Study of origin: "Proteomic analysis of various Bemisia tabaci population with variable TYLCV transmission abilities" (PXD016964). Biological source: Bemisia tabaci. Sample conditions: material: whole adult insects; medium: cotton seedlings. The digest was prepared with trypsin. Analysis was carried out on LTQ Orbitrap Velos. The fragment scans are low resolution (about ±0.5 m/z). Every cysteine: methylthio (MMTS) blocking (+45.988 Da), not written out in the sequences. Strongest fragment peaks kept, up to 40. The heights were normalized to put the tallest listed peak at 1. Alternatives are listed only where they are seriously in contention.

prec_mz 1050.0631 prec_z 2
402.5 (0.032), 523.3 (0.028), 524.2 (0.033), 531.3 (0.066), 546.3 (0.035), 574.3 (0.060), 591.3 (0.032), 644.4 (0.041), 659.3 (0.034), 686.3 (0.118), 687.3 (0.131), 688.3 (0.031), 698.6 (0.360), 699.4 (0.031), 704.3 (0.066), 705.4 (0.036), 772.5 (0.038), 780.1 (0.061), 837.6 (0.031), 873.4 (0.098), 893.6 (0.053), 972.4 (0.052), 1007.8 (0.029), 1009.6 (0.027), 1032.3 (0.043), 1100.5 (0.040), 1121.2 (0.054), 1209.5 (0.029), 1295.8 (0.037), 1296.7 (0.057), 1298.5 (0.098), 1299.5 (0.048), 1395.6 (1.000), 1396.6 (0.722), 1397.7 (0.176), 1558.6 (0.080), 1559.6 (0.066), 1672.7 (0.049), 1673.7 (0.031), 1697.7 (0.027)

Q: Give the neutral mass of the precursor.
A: The expression (m/z − 1.00728) × 2 evaluates to 2098.112 Da.

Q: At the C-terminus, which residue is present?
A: Arginine (R)

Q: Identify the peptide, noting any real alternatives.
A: EALLNYPPTQVTQIEGGLR
Match probability: 99%

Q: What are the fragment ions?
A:
523.3  b5-H2O
524.2  b5-NH3
531.3  y5
644.4  y6
686.3  b6-H2O
687.3  b6-NH3
688.3  b6-NH3 isotope
698.6  y13++
704.3  b6
705.4  b6 isotope
772.5  y7
780.1  y14++
873.4  y8
893.6  y16++
972.4  y9
1100.5  y10
1209.5  b11-NH3
1298.5  y12
1299.5  y12 isotope
1395.6  y13
1396.6  y13 isotope
1558.6  y14
1559.6  y14 isotope
1672.7  y15
1673.7  y15 isotope
1697.7  b15

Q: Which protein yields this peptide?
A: Mitochondrial-processing peptidase subunit beta (BEMITA_LOCUS2702, A0A9P0C9D3), residues 38 to 56.

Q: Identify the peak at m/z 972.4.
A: The peak at m/z 972.4 comes from y9, that is, the last 9 residues (VTQIEGGLR), charge 1+.